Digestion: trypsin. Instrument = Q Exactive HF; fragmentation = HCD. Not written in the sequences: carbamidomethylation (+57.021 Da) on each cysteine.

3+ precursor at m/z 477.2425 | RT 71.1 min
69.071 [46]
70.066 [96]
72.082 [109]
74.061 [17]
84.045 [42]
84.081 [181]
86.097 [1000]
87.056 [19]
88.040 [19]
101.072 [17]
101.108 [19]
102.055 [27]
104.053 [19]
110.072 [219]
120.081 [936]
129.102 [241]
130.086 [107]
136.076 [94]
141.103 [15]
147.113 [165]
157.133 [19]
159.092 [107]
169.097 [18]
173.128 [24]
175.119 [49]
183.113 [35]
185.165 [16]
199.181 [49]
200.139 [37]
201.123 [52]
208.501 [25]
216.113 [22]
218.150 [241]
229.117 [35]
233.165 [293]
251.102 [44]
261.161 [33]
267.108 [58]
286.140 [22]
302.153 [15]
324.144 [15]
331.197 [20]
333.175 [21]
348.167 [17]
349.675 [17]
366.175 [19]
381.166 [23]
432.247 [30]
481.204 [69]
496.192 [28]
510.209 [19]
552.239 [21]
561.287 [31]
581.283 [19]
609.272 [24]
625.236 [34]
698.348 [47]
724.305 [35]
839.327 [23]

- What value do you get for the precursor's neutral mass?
  The value is 1428.706 Da, the product of (m/z − 1.00728) and 3.

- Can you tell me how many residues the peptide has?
  Residue count: 12.

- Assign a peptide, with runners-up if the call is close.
  FIIDGWHEVDAK
ID confidence: very strong, 99%

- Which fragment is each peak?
  147.113	y1
74.061	y1^2
218.150	y2
333.175	y3
432.247	y4
561.287	y5
698.348	y6
349.675	y6^2
261.161	b2
129.102	y1-H2O
130.086	y1-NH3
200.139	y2-H2O
201.123	y2-NH3
233.165	a2
229.117	internal-ID
267.108	internal-HE
286.140	internal-IDG
324.144	internal-WH
348.167	internal-HEV-H2O
366.175	internal-HEV
381.166	internal-GWH
481.204	internal-HEVD
496.192	internal-DGWH
510.209	internal-GWHE
72.082	Imm-V
84.045	Imm-E-H2O
84.081	Imm-K-NH3
86.097	Imm-L/I
88.040	Imm-D
101.108	Imm-K
102.055	Imm-E
110.072	Imm-H
120.081	Imm-F
159.092	Imm-W